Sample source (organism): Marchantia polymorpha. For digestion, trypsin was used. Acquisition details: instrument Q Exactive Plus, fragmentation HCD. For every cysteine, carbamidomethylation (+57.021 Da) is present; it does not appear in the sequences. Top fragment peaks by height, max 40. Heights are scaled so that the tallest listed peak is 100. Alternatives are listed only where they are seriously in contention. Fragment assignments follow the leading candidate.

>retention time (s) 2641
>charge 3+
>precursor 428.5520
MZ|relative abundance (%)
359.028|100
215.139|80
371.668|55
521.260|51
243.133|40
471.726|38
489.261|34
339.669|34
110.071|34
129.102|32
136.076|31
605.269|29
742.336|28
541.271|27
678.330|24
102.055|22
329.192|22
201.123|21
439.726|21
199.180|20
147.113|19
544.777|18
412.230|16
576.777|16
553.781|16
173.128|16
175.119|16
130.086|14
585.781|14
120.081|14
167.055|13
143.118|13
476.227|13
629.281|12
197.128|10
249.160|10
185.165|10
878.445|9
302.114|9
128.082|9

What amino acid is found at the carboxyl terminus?
R, arginine.

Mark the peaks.
mz,ion
175.119,y(1) +R
329.192,y(3) +PG
476.227,y(4) +M(+15.99)
605.269,y(5) +E
371.668,y(6) 2+ +H
471.726,y(8) 2+ +SL
521.260,y(9) 2+ +V
585.781,y(10) 2+ +E
243.133,b(2) +LE
412.230,y(4)-CH4SO
541.271,y(5)-CH4SO
678.330,y(6)-CH4SO
339.669,y(6)-CH4SO 2+
878.445,y(8)-CH4SO
439.726,y(8)-CH4SO 2+
489.261,y(9)-CH4SO 2+
553.781,y(10)-CH4SO 2+
576.777,y(10)-H2O 2+
215.139,a(2)
173.128,SL-CO internal
201.123,SL internal
302.114,M(+15.99)PG internal
102.055,Imm-E
110.071,Imm-H

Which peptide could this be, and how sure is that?
- LEVSLHEM(+15.99)PGR | confident

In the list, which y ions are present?
y1, y3, y4, y5, y6, y8, y9 and y10.